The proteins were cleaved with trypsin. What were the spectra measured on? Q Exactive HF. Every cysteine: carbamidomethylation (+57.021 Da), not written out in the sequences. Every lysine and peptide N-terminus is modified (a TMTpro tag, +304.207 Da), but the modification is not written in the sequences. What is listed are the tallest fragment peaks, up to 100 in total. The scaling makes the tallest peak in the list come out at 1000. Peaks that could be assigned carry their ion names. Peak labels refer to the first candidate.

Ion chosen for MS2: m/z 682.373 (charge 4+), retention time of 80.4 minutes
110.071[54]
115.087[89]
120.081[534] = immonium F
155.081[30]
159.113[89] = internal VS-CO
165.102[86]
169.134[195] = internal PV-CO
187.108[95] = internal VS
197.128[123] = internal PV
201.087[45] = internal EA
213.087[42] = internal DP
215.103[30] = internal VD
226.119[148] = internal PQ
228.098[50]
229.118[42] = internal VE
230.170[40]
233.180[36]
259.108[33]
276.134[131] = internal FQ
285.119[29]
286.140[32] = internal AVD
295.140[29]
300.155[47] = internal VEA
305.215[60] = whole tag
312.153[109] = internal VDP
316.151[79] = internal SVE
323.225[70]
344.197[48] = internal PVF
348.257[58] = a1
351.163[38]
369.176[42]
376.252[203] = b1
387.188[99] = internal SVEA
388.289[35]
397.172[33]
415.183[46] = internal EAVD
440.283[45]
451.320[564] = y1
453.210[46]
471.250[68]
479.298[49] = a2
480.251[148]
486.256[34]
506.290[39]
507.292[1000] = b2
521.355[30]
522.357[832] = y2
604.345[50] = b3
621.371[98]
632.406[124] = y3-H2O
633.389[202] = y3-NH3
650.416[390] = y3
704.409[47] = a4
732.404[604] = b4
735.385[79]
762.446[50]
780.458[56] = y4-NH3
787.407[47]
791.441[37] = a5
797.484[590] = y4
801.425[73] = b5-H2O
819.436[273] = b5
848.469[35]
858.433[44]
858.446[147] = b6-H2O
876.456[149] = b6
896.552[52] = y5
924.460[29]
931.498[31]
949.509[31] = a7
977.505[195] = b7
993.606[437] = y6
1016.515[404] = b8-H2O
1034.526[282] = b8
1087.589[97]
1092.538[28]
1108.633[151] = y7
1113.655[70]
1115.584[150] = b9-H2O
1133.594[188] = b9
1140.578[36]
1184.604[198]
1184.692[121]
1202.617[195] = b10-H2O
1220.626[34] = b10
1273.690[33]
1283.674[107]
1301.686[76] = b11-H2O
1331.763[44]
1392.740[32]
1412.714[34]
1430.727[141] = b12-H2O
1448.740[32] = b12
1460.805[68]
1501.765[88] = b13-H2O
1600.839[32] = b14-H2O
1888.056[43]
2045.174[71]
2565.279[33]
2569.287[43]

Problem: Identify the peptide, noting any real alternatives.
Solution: AMPQSGTGVSVEAVDPVFQAK (confidence 0.99)

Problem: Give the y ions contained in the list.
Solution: y1, y2, y3, y4, y5, y6 and y7.

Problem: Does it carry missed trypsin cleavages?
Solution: No missed cleavages.

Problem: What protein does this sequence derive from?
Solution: Proteasome (Prosome, macropain) 26S subunit, non-ATPase, 14 (Psmd14, A0A0G2JZJ1), residues 74 to 94 (shared; other genes: 1).

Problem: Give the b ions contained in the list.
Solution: b1, b2, b3, b4, b5, b6, b7, b8, b9, b10 and b12.